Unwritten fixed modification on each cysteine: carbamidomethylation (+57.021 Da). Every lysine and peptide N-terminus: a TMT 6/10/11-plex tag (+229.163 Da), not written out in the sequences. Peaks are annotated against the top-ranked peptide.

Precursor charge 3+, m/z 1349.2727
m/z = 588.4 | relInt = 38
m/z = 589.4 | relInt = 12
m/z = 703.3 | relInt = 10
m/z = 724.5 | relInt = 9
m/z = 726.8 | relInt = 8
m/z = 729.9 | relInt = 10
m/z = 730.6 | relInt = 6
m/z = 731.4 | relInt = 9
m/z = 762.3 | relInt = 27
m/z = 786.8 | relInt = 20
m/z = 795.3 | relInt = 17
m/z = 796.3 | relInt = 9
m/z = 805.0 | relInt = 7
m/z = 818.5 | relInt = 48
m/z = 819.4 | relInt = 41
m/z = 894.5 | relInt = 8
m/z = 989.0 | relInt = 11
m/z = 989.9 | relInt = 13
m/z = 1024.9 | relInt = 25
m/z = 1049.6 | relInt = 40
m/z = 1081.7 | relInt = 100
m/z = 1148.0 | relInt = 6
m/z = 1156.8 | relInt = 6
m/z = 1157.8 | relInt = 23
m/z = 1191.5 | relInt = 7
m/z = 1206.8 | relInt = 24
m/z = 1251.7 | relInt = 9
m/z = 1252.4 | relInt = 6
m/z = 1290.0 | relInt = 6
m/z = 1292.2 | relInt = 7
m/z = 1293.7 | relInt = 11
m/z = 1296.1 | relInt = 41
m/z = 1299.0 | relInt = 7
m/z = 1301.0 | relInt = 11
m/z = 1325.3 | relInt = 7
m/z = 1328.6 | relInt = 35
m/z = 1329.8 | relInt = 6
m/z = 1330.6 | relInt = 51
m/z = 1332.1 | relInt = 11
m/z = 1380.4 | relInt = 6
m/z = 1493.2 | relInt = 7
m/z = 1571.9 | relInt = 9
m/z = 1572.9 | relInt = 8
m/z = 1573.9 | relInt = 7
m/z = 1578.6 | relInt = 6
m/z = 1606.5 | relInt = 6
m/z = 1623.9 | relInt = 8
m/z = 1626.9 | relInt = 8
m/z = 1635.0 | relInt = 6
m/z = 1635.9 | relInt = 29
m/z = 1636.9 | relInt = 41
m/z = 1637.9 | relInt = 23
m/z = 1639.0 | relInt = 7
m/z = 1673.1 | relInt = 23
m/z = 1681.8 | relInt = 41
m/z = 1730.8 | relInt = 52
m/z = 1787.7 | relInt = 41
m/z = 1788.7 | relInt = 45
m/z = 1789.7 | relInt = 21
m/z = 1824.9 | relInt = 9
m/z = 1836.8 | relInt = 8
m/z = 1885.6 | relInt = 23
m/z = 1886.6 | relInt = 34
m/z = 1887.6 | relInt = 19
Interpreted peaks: [(588.4, "y3"), (589.4, "y3+i"), (703.3, "y4"), (724.5, "b4"), (726.8, "b11^2"), (762.3, "b12^2"), (818.5, "y5"), (894.5, "y14-H3PO4^2"), (989.0, "b16^2"), (1024.9, "b17^2"), (1157.8, "y18^2"), (1191.5, "y8"), (1493.2, "b25^2"), (1635.9, "b13"), (1787.7, "y14-H3PO4"), (1788.7, "y13"), (1789.7, "y13+i"), (1885.6, "y14")]
Candidate sequences:
- M(ox)LPHAPGVQM(ox)QAIPEDAIPEES(ph)GDEDEDDPDK: fairly high
Modified residues: oxidation on M1, oxidation on M10 and phosphorylation on S22 | Mass error: +1.6 ppm | Intensity explained: 32% | Bonds covered: 14 of 31 | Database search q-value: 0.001 | From protein: Histone deacetylase 1 (HDAC1, Q13547) | Residues: 372-403 | Neutral mass: 4044.796 Da | Residues the ladder does not order: M1-H4, A5-Q11, E15-D16, E20-D24, D26-E27, P30-K32

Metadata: This one is from Homo sapiens. Sample details: strain: HEK293T; material: cells; extract: phosphopeptide enrichment (Fe-NTA); fraction: 4. The proteins underwent trypsin digestion. The spectra come from Orbitrap Fusion Lumos, and fragmentation was by CID. Expect fragment mass errors of up to 0.5 m/z.